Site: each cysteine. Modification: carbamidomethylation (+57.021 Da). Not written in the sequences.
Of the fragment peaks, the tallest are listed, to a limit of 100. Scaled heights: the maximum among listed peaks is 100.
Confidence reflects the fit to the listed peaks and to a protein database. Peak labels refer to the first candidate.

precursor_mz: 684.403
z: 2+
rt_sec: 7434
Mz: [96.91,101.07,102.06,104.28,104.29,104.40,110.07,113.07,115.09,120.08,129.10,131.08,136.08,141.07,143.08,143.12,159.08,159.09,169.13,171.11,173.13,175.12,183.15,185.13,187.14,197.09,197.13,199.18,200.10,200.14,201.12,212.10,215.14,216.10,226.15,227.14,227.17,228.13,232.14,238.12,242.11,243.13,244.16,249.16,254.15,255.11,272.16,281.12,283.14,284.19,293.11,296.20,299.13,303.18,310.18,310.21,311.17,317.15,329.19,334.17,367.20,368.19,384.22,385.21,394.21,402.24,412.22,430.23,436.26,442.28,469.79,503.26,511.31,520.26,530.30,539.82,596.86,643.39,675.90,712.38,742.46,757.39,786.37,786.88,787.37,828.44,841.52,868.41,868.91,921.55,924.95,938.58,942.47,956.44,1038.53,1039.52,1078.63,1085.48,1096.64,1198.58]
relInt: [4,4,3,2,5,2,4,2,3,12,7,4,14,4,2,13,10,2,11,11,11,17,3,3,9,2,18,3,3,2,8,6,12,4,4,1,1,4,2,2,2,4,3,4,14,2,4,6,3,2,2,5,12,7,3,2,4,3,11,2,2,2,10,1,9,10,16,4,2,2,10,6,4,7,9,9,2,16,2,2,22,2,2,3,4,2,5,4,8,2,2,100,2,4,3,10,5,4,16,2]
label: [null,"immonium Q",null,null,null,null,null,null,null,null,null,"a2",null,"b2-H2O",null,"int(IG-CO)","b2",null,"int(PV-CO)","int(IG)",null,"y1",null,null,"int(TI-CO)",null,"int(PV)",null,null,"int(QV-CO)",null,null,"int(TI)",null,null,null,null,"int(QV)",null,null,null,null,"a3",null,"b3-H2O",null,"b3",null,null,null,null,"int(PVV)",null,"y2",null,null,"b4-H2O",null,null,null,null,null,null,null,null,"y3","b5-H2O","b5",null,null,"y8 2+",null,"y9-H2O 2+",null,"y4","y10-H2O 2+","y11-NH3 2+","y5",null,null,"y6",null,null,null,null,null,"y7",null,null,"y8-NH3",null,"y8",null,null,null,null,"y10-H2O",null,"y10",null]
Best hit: GTIGTPVVLQVQR (prob. 0.99)
Modifications: none
Elemental formula: C60H106N18O18
Calculated mass: 1366.7932 Da
Intensity explained: 59%
Backbone bonds with an ion: 10 of 12
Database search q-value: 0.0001
Neutral mass: 1366.791 Da
Order not fixed by the main ion series: G1-T2, G4-T5

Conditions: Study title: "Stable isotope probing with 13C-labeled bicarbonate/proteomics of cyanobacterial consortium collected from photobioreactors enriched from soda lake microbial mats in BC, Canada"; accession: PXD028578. Stable isotope probing with 13C-bicarbonate combined with metaproteomics was used to follow carbon transfer from the cyanobacterium Candidatus Phormidium alkaliphilum to heterotrophic members of an alkaliphilic soda-lake consortium. Cultures from a stirred photobioreactor received 2% 13C bicarbonate under a 16:8 h light:dark cycle. Samples were taken initially and at the end of each day and night over two days. Recorded for this sample: organism: cyanobacterial consortium (Candidatus Phormidium alkaliphilum with heterotrophic bacteria); material: cell pellet; treatment: 13C-bicarbonate (2% 13C); setting: stirred photobioreactor, 16:8 h light:dark. Proteins were digested with trypsin. Acquisition details: instrument Q Exactive, fragmentation HCD.